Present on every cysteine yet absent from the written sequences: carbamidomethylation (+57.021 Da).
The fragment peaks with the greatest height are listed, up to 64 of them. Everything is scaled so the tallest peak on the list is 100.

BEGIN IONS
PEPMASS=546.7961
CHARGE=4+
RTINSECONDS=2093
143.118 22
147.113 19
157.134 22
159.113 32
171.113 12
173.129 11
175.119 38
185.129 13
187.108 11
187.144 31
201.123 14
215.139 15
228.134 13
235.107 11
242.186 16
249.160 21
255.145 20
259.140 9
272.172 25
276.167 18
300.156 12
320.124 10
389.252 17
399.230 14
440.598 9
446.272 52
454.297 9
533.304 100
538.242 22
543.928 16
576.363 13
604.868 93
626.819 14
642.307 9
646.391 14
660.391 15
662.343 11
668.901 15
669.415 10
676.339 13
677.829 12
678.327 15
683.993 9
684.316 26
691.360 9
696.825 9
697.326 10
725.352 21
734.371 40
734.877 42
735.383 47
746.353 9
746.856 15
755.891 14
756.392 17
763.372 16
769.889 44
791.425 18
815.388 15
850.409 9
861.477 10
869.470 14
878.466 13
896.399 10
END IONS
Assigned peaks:
- 157.134: a2+
- 175.119: y1+
- 185.129: b2+
- 259.140: y2-NH3+
- 276.167: y2+
- 300.156: b3+
- 320.124: int(DFG)
- 389.252: y3+
- 446.272: y4+
- 533.304: y5+
- 626.819: b11++
- 646.391: y6+
- 662.343: b12++
- 734.371: b14++
- 734.877: y14++
- 735.383: y14++ M+1
- 769.889: b15++
- 791.425: y15++
- 861.477: y9+
- 869.470: y17++
Candidate peptides:
  LADFGVLHRNEASGALSGLTR: 0.99
Modifications: none | Chemical formula: C94H154N30O30 | Explained intensity: 42% | Order not shown by the fragments: L1-A2, G5-V6, H8-E11, S13-G14

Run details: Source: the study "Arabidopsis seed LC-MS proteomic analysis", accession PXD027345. Taxon: Arabidopsis thaliana. Recorded for this sample: strain: Columbia-0; material: germinating seeds; genotype: wild type; extract: total protein, chloroform/methanol precipitation, tryptic digest. The proteins had been digested by trypsin. Setup: Q Exactive HF, HCD.